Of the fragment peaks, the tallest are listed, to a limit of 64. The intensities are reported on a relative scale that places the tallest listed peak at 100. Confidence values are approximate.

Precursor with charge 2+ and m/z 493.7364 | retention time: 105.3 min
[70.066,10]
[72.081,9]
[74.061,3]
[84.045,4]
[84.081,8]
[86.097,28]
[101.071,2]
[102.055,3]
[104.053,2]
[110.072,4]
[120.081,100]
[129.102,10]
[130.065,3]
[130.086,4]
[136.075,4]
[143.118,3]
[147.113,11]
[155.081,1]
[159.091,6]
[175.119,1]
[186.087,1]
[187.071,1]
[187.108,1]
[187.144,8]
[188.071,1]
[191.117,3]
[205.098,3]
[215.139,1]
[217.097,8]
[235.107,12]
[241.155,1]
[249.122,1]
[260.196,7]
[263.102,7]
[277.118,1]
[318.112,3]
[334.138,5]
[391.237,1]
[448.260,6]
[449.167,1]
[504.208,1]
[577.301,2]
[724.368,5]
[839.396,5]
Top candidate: FDFEGMLK
Match probability: 99%
Monoisotopic mass: 985.4579 Da; Precursor error: +0.3 ppm; Matched intensity: 75%
Annotated peaks:
mz,ion
147.11,y1
260.20,y2
391.24,y3
448.26,y4
577.30,y5
724.37,y6
839.40,y7
263.10,b2
129.10,y1-18
130.09,y1-17
235.11,a2
187.07,internal-EG
249.12,internal-FE-28
277.12,internal-FE
318.11,internal-EGM
334.14,internal-FEG
449.17,internal-DFEG
84.05,imm. E-18
84.08,imm. K-17
86.10,imm. L/I
102.06,imm. E
104.05,imm. M
120.08,imm. F

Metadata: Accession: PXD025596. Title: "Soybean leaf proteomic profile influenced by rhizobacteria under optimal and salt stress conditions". This one is from Glycine max. Sample conditions: material: leaf; setting: growth chamber, vermiculite; time: 28 days after planting. Proteins were proteolysed with trypsin. Acquired on Q Exactive HF.